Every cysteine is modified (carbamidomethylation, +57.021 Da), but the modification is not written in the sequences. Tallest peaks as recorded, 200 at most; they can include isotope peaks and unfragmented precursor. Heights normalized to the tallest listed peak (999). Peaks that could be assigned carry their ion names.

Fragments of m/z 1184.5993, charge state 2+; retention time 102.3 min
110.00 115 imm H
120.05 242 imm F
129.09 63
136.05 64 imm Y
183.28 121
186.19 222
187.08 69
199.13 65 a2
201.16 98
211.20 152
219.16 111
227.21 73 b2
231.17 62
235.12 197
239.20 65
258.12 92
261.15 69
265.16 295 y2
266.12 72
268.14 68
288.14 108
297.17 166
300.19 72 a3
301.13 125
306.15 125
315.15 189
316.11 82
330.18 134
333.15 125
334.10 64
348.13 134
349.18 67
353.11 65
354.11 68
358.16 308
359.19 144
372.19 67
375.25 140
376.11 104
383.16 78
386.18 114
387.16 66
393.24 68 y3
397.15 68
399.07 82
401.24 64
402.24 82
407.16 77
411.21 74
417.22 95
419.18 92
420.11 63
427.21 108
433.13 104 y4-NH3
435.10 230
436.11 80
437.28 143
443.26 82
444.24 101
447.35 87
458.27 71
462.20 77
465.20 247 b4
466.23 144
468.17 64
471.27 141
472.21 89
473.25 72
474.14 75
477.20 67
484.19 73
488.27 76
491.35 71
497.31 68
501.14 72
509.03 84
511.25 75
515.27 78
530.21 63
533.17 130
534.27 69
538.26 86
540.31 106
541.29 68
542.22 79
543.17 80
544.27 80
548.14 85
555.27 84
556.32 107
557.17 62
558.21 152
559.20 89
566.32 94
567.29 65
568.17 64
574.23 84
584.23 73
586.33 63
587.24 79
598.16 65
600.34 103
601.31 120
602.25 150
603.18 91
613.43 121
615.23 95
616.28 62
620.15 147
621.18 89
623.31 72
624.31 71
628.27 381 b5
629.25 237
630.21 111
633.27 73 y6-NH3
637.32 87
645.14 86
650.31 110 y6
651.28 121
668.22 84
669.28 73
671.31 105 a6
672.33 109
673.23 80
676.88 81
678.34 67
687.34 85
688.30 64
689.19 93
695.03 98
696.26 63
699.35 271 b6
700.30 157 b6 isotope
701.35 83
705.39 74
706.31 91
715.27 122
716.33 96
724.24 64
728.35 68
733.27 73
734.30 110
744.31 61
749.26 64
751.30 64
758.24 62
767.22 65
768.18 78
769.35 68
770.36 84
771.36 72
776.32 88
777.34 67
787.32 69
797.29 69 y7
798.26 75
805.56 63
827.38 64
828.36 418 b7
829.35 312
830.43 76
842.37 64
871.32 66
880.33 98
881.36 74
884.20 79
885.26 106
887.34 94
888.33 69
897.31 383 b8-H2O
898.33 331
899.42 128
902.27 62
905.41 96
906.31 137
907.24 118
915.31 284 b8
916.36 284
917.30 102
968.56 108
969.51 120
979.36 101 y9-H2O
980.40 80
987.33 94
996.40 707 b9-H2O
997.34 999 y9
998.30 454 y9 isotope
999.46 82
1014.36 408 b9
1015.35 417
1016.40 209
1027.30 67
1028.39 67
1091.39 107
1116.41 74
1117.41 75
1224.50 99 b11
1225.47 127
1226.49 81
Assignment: LLTHYAESVPIFLSM[Oxidation]AEGQFV (99%)
Mass error: +0.8 ppm | Intensity explained: 27% | Bond coverage: 13 of 20 | Residues whose order the peaks leave open: T3-H4, P10-I11, L13-S14, A16-G18, F20-V21

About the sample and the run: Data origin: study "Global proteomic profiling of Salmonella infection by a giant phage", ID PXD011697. Sample species: Salmonella phage SPN3US. Digestion of the proteins employed trypsin. The experiment used Orbitrap Fusion Lumos as its mass spectrometer. Low-resolution MS/MS; allow 0.5 m/z on fragment masses.